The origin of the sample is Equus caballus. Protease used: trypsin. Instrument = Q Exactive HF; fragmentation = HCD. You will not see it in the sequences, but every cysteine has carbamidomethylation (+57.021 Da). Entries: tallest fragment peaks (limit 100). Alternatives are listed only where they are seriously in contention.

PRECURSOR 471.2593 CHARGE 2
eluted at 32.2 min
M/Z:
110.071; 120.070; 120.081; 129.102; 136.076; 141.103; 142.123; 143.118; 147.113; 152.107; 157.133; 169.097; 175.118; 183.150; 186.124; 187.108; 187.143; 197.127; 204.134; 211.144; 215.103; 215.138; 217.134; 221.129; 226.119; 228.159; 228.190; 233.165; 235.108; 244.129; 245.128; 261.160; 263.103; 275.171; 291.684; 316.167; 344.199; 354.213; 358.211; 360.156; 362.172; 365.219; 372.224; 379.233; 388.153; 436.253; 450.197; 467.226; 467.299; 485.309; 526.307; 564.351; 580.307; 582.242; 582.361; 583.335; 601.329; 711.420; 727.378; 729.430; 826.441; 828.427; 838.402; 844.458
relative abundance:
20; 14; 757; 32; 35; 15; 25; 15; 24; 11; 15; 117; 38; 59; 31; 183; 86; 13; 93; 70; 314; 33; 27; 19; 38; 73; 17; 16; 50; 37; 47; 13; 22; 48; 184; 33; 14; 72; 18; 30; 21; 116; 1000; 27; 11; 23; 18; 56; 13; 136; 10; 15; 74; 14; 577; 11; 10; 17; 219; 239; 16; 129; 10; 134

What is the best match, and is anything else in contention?
ITFLYER
Confidence: 0.98
Other contenders: none in contention

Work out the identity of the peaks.
175.118: y1, 467.226: y3, 580.307: y4, 727.378: y5, 828.427: y6, 215.138: b2, 450.197: y3-NH3, 197.127: b2-H2O, 344.199: b3-H2O, 187.143: a2, 120.081: immonium F, 136.076: immonium Y

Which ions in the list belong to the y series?
y1, y3, y4, y5 and y6.

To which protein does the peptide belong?
Maestro heat like repeat family member 2B (MROH2B, F7AX38), residues 854 to 860 (not unique: other genes encoding it, 1).

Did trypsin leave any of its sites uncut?
No missed sites.

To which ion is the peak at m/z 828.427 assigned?
m/z 828.427, ion y6, the last 6 residues (TFLYER), charge 1+.